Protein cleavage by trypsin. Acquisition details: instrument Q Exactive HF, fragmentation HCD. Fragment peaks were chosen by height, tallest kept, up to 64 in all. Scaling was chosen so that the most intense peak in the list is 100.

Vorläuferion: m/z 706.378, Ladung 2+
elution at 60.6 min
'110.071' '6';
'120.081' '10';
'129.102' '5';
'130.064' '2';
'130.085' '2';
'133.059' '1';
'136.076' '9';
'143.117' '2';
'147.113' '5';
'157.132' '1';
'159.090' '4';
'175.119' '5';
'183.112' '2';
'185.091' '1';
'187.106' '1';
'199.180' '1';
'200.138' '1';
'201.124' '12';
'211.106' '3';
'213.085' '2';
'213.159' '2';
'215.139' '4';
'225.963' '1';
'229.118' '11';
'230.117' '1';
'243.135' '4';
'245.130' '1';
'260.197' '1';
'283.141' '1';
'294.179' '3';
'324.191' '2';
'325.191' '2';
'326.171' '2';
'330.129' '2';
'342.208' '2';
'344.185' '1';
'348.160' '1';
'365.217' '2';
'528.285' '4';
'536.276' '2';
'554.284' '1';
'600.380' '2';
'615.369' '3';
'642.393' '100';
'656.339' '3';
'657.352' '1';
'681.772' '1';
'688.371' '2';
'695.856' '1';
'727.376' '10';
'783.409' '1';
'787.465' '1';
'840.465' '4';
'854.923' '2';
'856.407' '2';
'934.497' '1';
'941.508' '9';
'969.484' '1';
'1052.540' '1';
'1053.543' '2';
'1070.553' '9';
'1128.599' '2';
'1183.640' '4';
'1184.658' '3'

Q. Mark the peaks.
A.
120.08 → imm(F)
129.10 → y1-18
130.09 → y1-17
136.08 → imm(Y)
147.11 → y1
201.12 → a2
211.11 → b2-18
229.12 → b2
294.18 → y2
324.19 → b3-18
342.21 → b3
365.22 → y3
528.29 → y4
554.28 → b5-18
656.34 → y5
727.38 → y6
840.47 → y7
941.51 → y8
1052.54 → y9-18
1053.54 → y9-17
1070.55 → y9
1183.64 → y10

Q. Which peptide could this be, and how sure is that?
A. EVIETIAQYAFK, probability 99%

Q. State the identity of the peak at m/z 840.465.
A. At m/z 840.465: y7, corresponding to the last 7 residues (IAQYAFK), charge 1+.

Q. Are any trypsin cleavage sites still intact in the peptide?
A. No missed cleavages.

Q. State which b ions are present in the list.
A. b2 and b3.

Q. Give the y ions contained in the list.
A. y1, y2, y3, y4, y5, y6, y7, y8, y9 and y10.